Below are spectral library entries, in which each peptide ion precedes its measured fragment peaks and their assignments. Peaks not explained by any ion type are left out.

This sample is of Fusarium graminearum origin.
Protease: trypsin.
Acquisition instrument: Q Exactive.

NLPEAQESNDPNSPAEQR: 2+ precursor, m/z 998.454
- 175.120 ... 5 y1
- 199.108 ... 8 PE-28 internal
- 200.103 ... 3 AQ internal
- 200.140 ... 20 a2
- 227.103 ... 19 PE internal
- 228.134 ... 4 b2
- 258.109 ... 2 QE internal
- 298.140 ... 20 PEA internal
- 303.178 ... 14 y2
- 325.188 ... 3 b3
- 329.148 ... 3 EAQ internal
- 426.199 ... 16 PEAQ internal
- 432.221 ... 5 y3
- 503.257 ... 2 y4
- 525.267 ... 2 b5
- 555.243 ... 12 PEAQE internal
- 583.288 ... 2 y5-17
- 600.312 ... 29 y5
- 642.279 ... 3 PEAQES internal
- 653.324 ... 2 b6
- 687.345 ... 13 y6
- 782.369 ... 2 b7
- 801.381 ... 3 y7
- 875.893 ... 4 y16-18^2
- 876.381 ... 11 y16-17^2
- 880.427 ... 3 y8-18
- 881.417 ... 5 y8-17
- 884.893 ... 20 y16^2
- 898.440 ... 100 y8
- 1013.469 ... 10 y9
- 1098.464 ... 2 b10
- 1127.510 ... 9 y10
- 1197.515 ... 2 y11-17
- 1214.544 ... 24 y11
- 1325.567 ... 3 y12-18
- 1326.572 ... 3 y12-18 isotope
- 1343.587 ... 21 y12
- 1454.621 ... 5 y13-17
- 1471.645 ... 10 y13
- 1525.654 ... 2 y14-17
- 1542.687 ... 10 y14
- 1671.723 ... 3 y15
- 1672.726 ... 4 y15 isotope
- 1768.780 ... 12 y16
Est. probability: 99%

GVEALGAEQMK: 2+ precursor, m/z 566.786
- 84.045 ... 8 imm E-18
- 84.082 ... 10 imm K-17
- 86.097 ... 42 imm L/I
- 101.072 ... 5 imm Q
- 102.056 ... 15 imm E
- 104.054 ... 3 imm M
- 129.066 ... 7 GA internal
- 129.103 ... 100 a2
- 130.087 ... 6 y1-17
- 147.114 ... 11 y1
- 157.098 ... 57 b2
- 157.134 ... 5 AL-28 internal
- 171.114 ... 5 LG internal
- 173.093 ... 8 EA-28 internal
- 183.077 ... 4 EA-18 internal
- 185.129 ... 3 AL internal
- 201.088 ... 13 EA internal
- 240.099 ... 4 EQ-18 internal
- 242.151 ... 4 ALG internal
- 258.109 ... 15 EQ internal
- 278.154 ... 12 y2
- 286.140 ... 28 b3
- 329.146 ... 6 AEQ internal
- 329.184 ... 5 a4
- 357.178 ... 15 b4
- 371.193 ... 5 EALG internal
- 386.167 ... 5 GAEQ internal
- 388.203 ... 8 y3-18
- 389.186 ... 8 y3-17
- 406.214 ... 8 y3
- 517.250 ... 3 y4-18
- 535.256 ... 11 y4
- 606.294 ... 11 y5
- 663.315 ... 70 y6
- 776.400 ... 26 y7
- 847.436 ... 19 y8
- 958.466 ... 4 y9-18
- 976.480 ... 10 y9
Est. probability: 99%

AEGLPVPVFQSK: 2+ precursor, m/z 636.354
- 102.055 ... 6 imm E
- 120.081 ... 18 imm F
- 129.103 ... 11 y1-18
- 130.087 ... 3 y1-17
- 147.113 ... 5 y1
- 169.134 ... 23 PV-28 internal
- 173.093 ... 23 a2
- 187.072 ... 2 EG internal
- 197.129 ... 19 PV internal
- 201.088 ... 51 b2
- 234.146 ... 5 y2
- 240.099 ... 4 b3-18
- 258.109 ... 100 b3
- 268.168 ... 2 GLP internal
- 276.136 ... 3 FQ internal
- 282.147 ... 2 EGL-18 internal
- 294.181 ... 2 PVP internal
- 300.157 ... 2 EGL internal
- 343.198 ... 30 a4
- 345.176 ... 4 y3-17
- 353.202 ... 8 y6^2
- 362.204 ... 6 y3
- 371.195 ... 5 b4
- 393.249 ... 3 PVPV internal
- 451.263 ... 2 y8^2
- 472.258 ... 11 PVFQ internal
- 509.274 ... 17 y4
- 540.318 ... 2 PVPVF internal
- 559.287 ... 4 PVFQS internal
- 668.378 ... 5 PVPVFQ internal
- 687.380 ... 3 y6-18
- 688.366 ... 3 y6-17
- 705.395 ... 89 y6
- 804.464 ... 5 y7
- 901.518 ... 73 y8
- 1071.625 ... 4 y10
Est. probability: 99%

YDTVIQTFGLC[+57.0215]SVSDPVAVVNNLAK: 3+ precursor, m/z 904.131
- 197.129 ... 20 PV internal
- 201.124 ... 8 y2-17
- 242.150 ... 11 IQ internal
- 268.167 ... 20 PVA internal
- 279.098 ... 11 b2
- 306.146 ... 7 TFG internal
- 331.143 ... 9 GLC[+57.0215] internal
- 362.135 ... 26 b3-18
- 367.234 ... 13 PVAV internal
- 380.146 ... 26 b3
- 419.230 ... 7 TFGL internal
- 429.235 ... 6 DTVI internal
- 451.221 ... 13 a4
- 461.203 ... 20 b4-18
- 479.213 ... 24 b4
- 512.814 ... 20 y10^2
- 542.298 ... 9 y5-17
- 559.316 ... 61 y5
- 574.289 ... 10 b5-18
- 658.391 ... 44 y6
- 720.354 ... 15 b6
- 757.462 ... 45 y7
- 821.389 ... 10 b7
- 828.498 ... 71 y8
- 927.567 ... 26 y9
- 968.469 ... 9 b8
- 1024.615 ... 100 y10
- 1120.554 ... 8 b10-18
- 1139.641 ... 21 y11
- 1209.660 ... 10 y12-17
- 1226.677 ... 53 y12
Est. probability: 99%

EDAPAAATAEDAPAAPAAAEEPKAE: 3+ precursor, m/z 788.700
- 169.098 ... 49 AP internal
- 173.092 ... 6 AT internal
- 201.087 ... 6 y2-18
- 226.155 ... 34 PK internal
- 227.067 ... 8 b2-18
- 240.135 ... 61 APA internal
- 245.077 ... 17 b2
- 297.192 ... 5 PKA internal
- 298.104 ... 6 b3-18
- 311.172 ... 27 APAA internal
- 316.115 ... 18 b3
- 347.192 ... 6 y3
- 355.161 ... 8 DAPA internal
- 387.151 ... 5 AEDA internal
- 395.156 ... 10 b4-18
- 412.222 ... 6 PAAAT internal
- 417.163 ... 9 TAED internal
- 440.216 ... 14 PAAAE internal
- 444.247 ... 70 y4
- 466.194 ... 21 b5-18
- 484.201 ... 8 b5
- 506.752 ... 29 y10^2
- 537.230 ... 18 b6-18
- 569.259 ... 29 PAAAEE internal
- 573.291 ... 10 y5
- 608.271 ... 9 b7-18
- 626.285 ... 19 b7
- 702.336 ... 12 y6
- 709.315 ... 15 b8-18
- 727.328 ... 26 b8
- 773.369 ... 23 y7
- 780.355 ... 16 b9-18
- 798.365 ... 25 b9
- 844.407 ... 27 y8
- 915.445 ... 17 y9
- 1012.497 ... 100 y10
- 1042.437 ... 10 b11
- 1083.532 ... 15 y11
- 1095.460 ... 11 b12-18
- 1113.473 ... 21 b12
- 1154.570 ... 10 y12
- 1251.626 ... 38 y13
Est. probability: 99%